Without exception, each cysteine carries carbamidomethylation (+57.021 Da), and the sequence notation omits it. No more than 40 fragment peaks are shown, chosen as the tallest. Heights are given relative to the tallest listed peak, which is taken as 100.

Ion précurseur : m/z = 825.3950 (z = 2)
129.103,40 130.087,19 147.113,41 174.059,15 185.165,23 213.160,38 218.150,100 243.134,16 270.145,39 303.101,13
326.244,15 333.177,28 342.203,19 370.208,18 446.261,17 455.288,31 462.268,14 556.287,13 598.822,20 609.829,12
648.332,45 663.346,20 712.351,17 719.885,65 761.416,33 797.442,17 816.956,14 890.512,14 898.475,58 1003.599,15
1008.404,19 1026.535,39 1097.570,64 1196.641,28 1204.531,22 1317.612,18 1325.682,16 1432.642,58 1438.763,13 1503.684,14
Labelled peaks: 147.113 -> y1+ | 218.150 -> y2+ | 333.177 -> y3+ | 446.261 -> y4+ | 609.829 -> y11++ | 174.059 -> b1+ | 303.101 -> b2+ | 1008.404 -> b8+ | 1204.531 -> b10+ | 1317.612 -> b11+ | 1432.642 -> b12+ | 1503.684 -> b13+ | 129.103 -> y1-H2O+ | 130.087 -> y1-NH3+
Candidate: (+42.01)-MEESGFREPVLDAK (prob. 99%)
Explained intensity: 37%
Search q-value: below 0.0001
Order taken from the database: S4-E8, P9-V10
Probably mixed in: LVLEVAQHLGESTVR [z=2] - 213.160 -> b2+ | 326.244 -> b3+ | 455.288 -> b4+ | 462.268 -> y4+ | 648.332 -> y6+ | 761.416 -> y7+ | 890.512 -> b8+ | 898.475 -> y8+ | 1003.599 -> b9+ | 1026.535 -> y9+ | 1097.570 -> y10+ | 1196.641 -> y11+ | 1325.682 -> y12+ | 1438.763 -> y13+

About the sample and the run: The sample is from Mus musculus. Sample conditions: genotype: wild type; health: healthy. Proteolytic enzyme: trypsin. Instrument: Q Exactive HF-X (fragmentation by HCD).